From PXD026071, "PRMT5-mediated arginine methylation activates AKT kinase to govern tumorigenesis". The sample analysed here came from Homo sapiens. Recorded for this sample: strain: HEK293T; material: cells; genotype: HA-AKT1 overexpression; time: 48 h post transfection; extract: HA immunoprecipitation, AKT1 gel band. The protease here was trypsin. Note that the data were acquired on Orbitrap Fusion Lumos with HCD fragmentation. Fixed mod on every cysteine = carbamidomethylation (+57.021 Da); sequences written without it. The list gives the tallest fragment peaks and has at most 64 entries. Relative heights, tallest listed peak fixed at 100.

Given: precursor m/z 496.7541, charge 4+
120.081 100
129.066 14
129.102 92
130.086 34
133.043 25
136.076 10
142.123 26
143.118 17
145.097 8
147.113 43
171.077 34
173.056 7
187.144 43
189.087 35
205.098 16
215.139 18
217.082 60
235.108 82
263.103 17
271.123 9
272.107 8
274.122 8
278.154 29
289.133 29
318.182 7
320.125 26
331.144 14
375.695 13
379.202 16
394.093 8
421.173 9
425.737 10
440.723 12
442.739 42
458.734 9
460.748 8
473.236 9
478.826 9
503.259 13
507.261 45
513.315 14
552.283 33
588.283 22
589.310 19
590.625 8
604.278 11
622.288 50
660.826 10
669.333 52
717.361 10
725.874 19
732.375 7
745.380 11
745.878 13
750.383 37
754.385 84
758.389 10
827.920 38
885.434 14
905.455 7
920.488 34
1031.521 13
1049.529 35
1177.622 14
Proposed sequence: ITDFGLCKEGIKDGATMK
Probability correct: 99%
Alternative assignments: none in contention
Modifications: only the fixed ones | Formula: C85H142N22O28S2 | Precursor error: +3.4 ppm | Backbone bonds with an ion: 14 of 17 | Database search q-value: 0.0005 | Protein's organism: Homo sapiens | Measured neutral mass: 1982.987 Da | Order taken from the database: I1-T2, G10-I11, G14-A15
Fragment annotation:
* 120.081 = F immonium
* 129.066 = int. GA
* 129.102 = y1-H2O+
* 130.086 = y1-NH3+
* 133.043 = C(cam) immonium
* 147.113 = y1+
* 173.056 = int. DG
* 187.144 = a2+
* 189.087 = int. TD-CO
* 205.098 = int. FG
* 215.139 = b2+
* 217.082 = int. TD
* 235.108 = int. DF-CO
* 263.103 = int. DF
* 274.122 = int. LC
* 278.154 = y2+
* 289.133 = int. CK
* 318.182 = int. FGL
* 320.125 = int. DFG
* 331.144 = int. GLC
* 375.695 = y7++
* 379.202 = y3+
* 421.173 = int. TDFG
* 460.748 = y9++
* 503.259 = y14+++
* 507.261 = y5+
* 552.283 = y15+++
* 590.625 = y16+++
* 604.278 = y6-H2O+
* 622.288 = y6+
* 669.333 = y12++
* 717.361 = y13-NH3++
* 725.874 = y13++
* 732.375 = y7-H2O+
* 745.380 = y14-H2O++
* 745.878 = y14-NH3++
* 750.383 = y7+
* 754.385 = y14++
* 827.920 = y15++
* 885.434 = y16++
* 920.488 = y9+
* 1031.521 = y10-H2O+
* 1049.529 = y10+
* 1177.622 = y11+